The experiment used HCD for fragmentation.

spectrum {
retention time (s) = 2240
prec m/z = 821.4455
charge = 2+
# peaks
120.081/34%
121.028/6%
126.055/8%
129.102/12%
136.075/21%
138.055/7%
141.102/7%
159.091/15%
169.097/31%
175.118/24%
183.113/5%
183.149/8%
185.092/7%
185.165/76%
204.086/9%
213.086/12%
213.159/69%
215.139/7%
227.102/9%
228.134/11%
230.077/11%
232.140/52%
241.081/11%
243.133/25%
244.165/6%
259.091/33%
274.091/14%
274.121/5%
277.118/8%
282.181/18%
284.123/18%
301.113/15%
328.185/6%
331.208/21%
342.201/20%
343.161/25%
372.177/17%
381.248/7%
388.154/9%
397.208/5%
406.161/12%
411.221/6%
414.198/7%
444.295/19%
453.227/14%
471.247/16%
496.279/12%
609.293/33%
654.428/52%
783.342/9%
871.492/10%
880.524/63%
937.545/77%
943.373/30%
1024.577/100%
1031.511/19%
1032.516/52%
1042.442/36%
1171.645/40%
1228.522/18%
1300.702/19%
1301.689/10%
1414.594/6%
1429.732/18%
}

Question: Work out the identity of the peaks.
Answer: y(1) at 175.118; y(2) at 232.140; y(3) at 331.208; y(4) at 444.295; y(6) at 654.428; y(8) at 880.524; y(9) at 937.545; y(10) at 1024.577; y(11) at 1171.645; y(13) at 1429.732; b(2) at 213.159; b(3) at 342.201; b(4) at 471.247; a(2) at 185.165; internal LE-CO at 215.139; internal PE at 227.102; internal EE-H2O at 241.081; internal LE at 243.133; internal EE at 259.091; internal EF at 277.118; internal GPE at 284.123; internal LEE at 372.177; internal EEF at 406.161; imm F at 120.081

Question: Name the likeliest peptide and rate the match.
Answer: VLEEFSGPEPILVGR
Est. probability: 0.99
Likely also present: INDAWVC[Carbamidomethyl]TNDMFR/2 at m/z 821.36, with b(2) at 228.134; b(3) at 343.161; b(4) at 414.198; y(3) at 453.227; y(6) at 783.342; y(7) at 943.373; y(8) at 1042.442; y(9) at 1228.522; y(11) at 1414.594